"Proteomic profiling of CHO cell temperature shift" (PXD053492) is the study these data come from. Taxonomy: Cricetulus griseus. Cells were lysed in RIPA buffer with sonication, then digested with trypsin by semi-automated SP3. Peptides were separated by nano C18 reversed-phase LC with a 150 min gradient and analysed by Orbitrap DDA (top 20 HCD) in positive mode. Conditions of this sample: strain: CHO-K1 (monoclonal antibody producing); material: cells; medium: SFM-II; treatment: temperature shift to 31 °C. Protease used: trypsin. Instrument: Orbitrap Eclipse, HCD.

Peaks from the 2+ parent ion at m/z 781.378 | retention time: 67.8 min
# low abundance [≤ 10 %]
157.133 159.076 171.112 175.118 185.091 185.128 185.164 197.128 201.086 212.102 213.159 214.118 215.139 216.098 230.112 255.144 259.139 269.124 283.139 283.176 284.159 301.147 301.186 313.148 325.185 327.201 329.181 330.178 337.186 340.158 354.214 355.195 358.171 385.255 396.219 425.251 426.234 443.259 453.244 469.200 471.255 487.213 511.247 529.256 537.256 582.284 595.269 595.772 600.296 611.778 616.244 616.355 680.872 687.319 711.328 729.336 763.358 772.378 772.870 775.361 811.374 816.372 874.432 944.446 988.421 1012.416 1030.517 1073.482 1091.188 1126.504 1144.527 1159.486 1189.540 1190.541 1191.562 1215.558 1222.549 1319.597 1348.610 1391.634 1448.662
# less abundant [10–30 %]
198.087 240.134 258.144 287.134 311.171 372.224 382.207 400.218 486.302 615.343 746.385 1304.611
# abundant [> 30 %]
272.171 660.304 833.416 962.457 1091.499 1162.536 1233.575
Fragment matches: [(175.118, "y1"), (272.171, "y2"), (385.255, "y3"), (486.302, "y4"), (615.343, "y5"), (746.385, "y6"), (833.416, "y7"), (962.457, "y8"), (1091.499, "y9"), (1162.536, "y10"), (1233.575, "y11"), (1304.611, "y12"), (1391.634, "y13"), (1448.662, "y14"), (171.112, "b2"), (258.144, "b3"), (329.181, "b4"), (400.218, "b5"), (471.255, "b6"), (600.296, "b7"), (729.336, "b8"), (816.372, "b9"), (255.144, "y2-NH3"), (944.446, "y8-H2O"), (1073.482, "y9-H2O"), (1144.527, "y10-H2O"), (1215.558, "y11-H2O"), (687.319, "y13-H2O++"), (240.134, "b3-H2O"), (311.171, "b4-H2O"), (382.207, "b5-H2O"), (453.244, "b6-H2O"), (582.284, "b7-H2O"), (711.328, "b8-H2O"), (1159.486, "b12-H2O"), (301.186, "a4"), (372.224, "a5"), (443.259, "a6"), (772.378, "prec-H2O++"), (772.870, "prec-NH3++"), (159.076, "int(SA)"), (197.128, "int(TL-H2O)"), (198.087, "int(GSA-H2O)"), (201.086, "int(AE)"), (212.102, "int(SAA-H2O)"), (214.118, "int(AAA)"), (215.139, "int(TL)"), (216.098, "int(GSA)"), (230.112, "int(SAA)"), (287.134, "int(GSAA)"), (301.147, "int(SAAA)")]
Top hit: LGSAAAEESMETLPR
How sure: 99%
PTMs: none
Calculated mass: 1560.7454 Da
Explained intensity: 78%
Backbone bonds with an ion: 14 of 14
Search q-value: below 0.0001
Protein match: Nucleolar RNA helicase 2 (LOC100774208, A0A8C2MB35)
Position in protein: 11-25
Precursor neutral mass: 1560.741 Da
Stretches of unproven order: none